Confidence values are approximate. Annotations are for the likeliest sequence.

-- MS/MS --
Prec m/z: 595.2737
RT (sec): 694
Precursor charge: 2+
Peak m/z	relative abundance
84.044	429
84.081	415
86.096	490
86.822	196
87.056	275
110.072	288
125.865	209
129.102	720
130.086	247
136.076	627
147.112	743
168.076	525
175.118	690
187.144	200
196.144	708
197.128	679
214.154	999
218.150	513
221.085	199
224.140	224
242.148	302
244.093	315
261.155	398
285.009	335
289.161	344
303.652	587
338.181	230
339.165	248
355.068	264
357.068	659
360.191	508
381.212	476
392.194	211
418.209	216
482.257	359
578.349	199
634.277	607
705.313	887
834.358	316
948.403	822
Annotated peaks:
214.154	a2
705.313	y6
948.403	y8
175.118	y1
634.277	y5
86.096	immonium L/I
84.044	immonium E-H2O
289.161	y2
834.358	y7
242.148	b2
87.056	immonium N
339.165	b3-NH3
338.181	b3-H2O
224.140	b2-H2O
418.209	y3
Rank 1: QLNEASEENR
Reliability: near certain, 99%
Modifications: none
Calculated monoisotopic mass: 1188.5371 Da
Intensity explained: 40%
Cleavages seen: 7 of 9
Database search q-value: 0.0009
Protein match: Coiled-coil domain-containing protein 138 (CCDC138, Q96M89)
Organism: Homo sapiens
Neutral mass: 1188.533 Da
Residues the ladder does not order: Q1-L2, S6-E7

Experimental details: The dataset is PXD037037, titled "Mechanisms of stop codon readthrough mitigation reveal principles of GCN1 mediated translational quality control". The study's record names Caenorhabditis elegans and Homo sapiens. For digestion, trypsin was used. Fragmentation was carried out by HCD, with Q Exactive HF as the instrument.